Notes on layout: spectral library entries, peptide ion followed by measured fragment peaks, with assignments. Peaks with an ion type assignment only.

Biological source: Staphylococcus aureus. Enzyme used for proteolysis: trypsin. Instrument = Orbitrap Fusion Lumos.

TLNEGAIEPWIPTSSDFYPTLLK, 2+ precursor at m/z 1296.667
129.102 <2> y1-H2O
136.075 <2> imm. Y
159.091 <3> imm. W
187.144 <3> a2
215.138 <3> b2
227.102 <2> internal EP
228.135 <2> internal LN
242.149 <4> internal GAI
244.092 <6> internal NE
256.144 <2> internal PW-CO
258.108 <3> internal EGA
260.196 <2> y2
268.128 <2> internal PTS-H2O
284.139 <10> internal PW
286.141 <2> internal PTS
294.181 <3> internal IPT-H2O
301.114 <7> internal NEG
312.190 <4> internal IPT
329.182 <3> b3
357.176 <3> internal LNE
372.151 <6> internal NEGA
397.223 <5> internal PWI
440.215 <4> b4-H2O
458.224 <3> b4
488.199 <7> internal PTSSD
497.231 <4> b5-H2O
568.272 <11> b6-H2O
569.258 <9> b6-NH3
571.382 <38> y5
586.284 <6> b6
682.340 <4> b7-NH3
699.364 <4> b7
734.445 <13> y6
811.389 <3> b8-NH3
828.403 <3> b8
881.516 <14> y7
996.523 <3> y8
1083.577 <5> y9
1111.537 <3> b10
1170.599 <4> y10
1271.661 <3> y11
1350.712 <5> y12-H2O
1368.706 <100> y12
1481.787 <10> y13
1667.843 <4> y14
1764.925 <55> y15
Match confidence: almost certain, 99%

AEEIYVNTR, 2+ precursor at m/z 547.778
136.076 <5> imm. Y
173.092 <24> a2
175.119 <3> y1
201.087 <33> b2
215.139 <6> internal EI-CO
231.097 <1> internal EE-CO
241.082 <2> internal EE-H2O
243.134 <2> internal EI
259.092 <3> internal EE
276.167 <2> y2
302.135 <1> a3
312.119 <1> b3-H2O
330.130 <22> b3
373.183 <4> y3-NH3
388.187 <2> internal EIY-H2O
390.210 <15> y3
406.198 <1> internal EIY
415.219 <2> a4
443.214 <2> b4
472.253 <1> y4-NH3
489.279 <28> y4
634.336 <1> y5-H2O
635.315 <3> y5-NH3
652.341 <100> y5
765.426 <51> y6
876.455 <8> y7-H2O
894.467 <72> y7
1005.500 <4> y8-H2O
1023.505 <2> y8
Match confidence: almost certain, 99%

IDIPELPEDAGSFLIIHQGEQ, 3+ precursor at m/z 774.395
110.071 <10> imm. H
120.080 <53> imm. F
130.049 <18> y1-NH3
147.076 <33> y1
201.123 <14> a2
229.118 <40> b2
340.187 <75> internal IPE
342.129 <33> internal PED
342.203 <10> b3
379.210 <12> internal IHQ
413.167 <15> internal PEDA
443.191 <11> y4-H2O
452.190 <19> internal HQGE
455.215 <16> internal DIPE
461.201 <21> y4
470.191 <9> internal PEDAG
492.293 <9> internal IIHQ
550.290 <11> b5-H2O
568.298 <52> b5
581.237 <12> y5-NH3
598.259 <100> y5
711.343 <85> y6
824.427 <96> y7
937.511 <50> y8
1084.578 <18> y9
1228.618 <22> y11
1414.682 <9> y13
1623.784 <9> y15-NH3
1640.780 <23> y15
Match confidence: almost certain, 99%